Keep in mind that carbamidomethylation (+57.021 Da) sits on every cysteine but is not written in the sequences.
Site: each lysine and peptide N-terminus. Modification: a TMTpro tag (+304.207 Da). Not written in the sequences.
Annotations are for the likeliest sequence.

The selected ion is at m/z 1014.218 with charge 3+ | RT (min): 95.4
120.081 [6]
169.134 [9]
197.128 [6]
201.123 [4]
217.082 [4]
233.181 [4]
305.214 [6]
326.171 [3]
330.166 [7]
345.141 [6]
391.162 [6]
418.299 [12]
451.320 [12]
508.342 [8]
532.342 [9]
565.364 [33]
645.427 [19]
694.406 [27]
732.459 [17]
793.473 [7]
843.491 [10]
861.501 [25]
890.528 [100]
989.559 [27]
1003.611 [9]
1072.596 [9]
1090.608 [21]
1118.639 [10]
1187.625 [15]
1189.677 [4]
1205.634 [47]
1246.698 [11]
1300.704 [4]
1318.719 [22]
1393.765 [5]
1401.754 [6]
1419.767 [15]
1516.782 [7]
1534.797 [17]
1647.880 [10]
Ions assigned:
| m/z | ion |
|---|---|
| 451.320 | y1 |
| 508.342 | y2 |
| 565.364 | y3 |
| 694.406 | y4 |
| 793.473 | y5 |
| 890.528 | y6 |
| 1003.611 | y7 |
| 1118.639 | y8 |
| 1189.677 | y9 |
| 1246.698 | y10 |
| 1393.765 | y11 |
| 418.299 | b1 |
| 532.342 | b2 |
| 645.427 | b3 |
| 732.459 | b4 |
| 861.501 | b5 |
| 989.559 | b6 |
| 1090.608 | b7 |
| 1205.634 | b8 |
| 1318.719 | b9 |
| 1419.767 | b10 |
| 1534.797 | b11 |
| 1647.880 | b12 |
| 843.491 | b5-H2O |
| 1072.596 | b7-H2O |
| 1187.625 | b8-H2O |
| 1300.704 | b9-H2O |
| 1401.754 | b10-H2O |
| 1516.782 | b11-H2O |
| 169.134 | internal-PV-CO |
| 197.128 | internal-PV |
| 201.123 | internal-LS |
| 217.082 | internal-SE |
| 326.171 | internal-DLP |
| 330.166 | internal-LSE |
| 345.141 | internal-SEQ |
| 391.162 | internal-FGAD |
| 120.081 | imm(F) |
| 305.214 | intact tag |
Sequence: INLSEQTDITDLFGADLPVEGGK
Confidence: 99%
Alternative assignments: none close
Theoretical neutral mass: 3039.6261 Da
Share of listed intensity explained: 99%
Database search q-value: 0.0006
Observed mass: 3039.632 Da
Order taken from the database: none

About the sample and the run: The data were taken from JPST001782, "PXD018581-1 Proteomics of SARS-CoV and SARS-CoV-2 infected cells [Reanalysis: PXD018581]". Recorded for this sample: organism: Homo sapiens; strain: H1299; material: cells. Proteolysis was carried out with trypsin. Instrument: Q Exactive HF-X.